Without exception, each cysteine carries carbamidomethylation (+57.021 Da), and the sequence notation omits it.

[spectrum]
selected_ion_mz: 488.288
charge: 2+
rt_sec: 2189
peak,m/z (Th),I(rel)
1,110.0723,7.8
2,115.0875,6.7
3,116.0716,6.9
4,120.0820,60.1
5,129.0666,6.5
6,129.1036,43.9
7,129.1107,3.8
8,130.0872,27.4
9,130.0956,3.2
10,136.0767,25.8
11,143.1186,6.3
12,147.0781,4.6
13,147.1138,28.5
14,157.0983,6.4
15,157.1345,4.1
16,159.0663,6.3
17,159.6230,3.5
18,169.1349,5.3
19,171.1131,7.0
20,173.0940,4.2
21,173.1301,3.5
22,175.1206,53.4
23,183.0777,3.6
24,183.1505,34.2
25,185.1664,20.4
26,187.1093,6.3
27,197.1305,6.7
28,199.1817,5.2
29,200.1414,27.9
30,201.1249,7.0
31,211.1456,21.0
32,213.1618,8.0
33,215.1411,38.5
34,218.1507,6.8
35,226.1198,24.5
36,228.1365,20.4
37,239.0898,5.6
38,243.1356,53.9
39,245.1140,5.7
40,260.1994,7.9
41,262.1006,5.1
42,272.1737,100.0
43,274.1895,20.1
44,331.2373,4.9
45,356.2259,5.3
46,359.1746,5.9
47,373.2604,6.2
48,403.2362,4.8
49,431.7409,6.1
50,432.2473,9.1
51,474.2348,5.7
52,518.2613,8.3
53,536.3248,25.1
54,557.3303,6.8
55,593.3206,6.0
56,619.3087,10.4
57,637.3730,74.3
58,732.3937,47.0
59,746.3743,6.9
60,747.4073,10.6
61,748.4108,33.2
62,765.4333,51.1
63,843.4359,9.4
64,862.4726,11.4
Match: LPQTYVVR (confidence 99%)
Chemical formula: C45H74N12O12
Monoisotopic mass: 974.5549 Da
Cleavages seen: 7 of 7
From protein: Integral membrane protein 2A (ITM2A, O43736)
Position in protein: 189-196
Measured neutral mass: 974.561 Da
Stretches of unproven order: none
Ions assigned: [(136.0767, "immonium Y"), (175.1206, "y(1)"), (183.1505, "a(2)"), (211.1456, "b(2)"), (274.1895, "y(2)"), (373.2604, "y(3)"), (431.7409, "y(7)++"), (536.3248, "y(4)"), (637.3730, "y(5)"), (748.4108, "y(6)-NH3"), (765.4333, "y(6)")]

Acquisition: Species sampled: Homo sapiens. Fragmentation by HCD.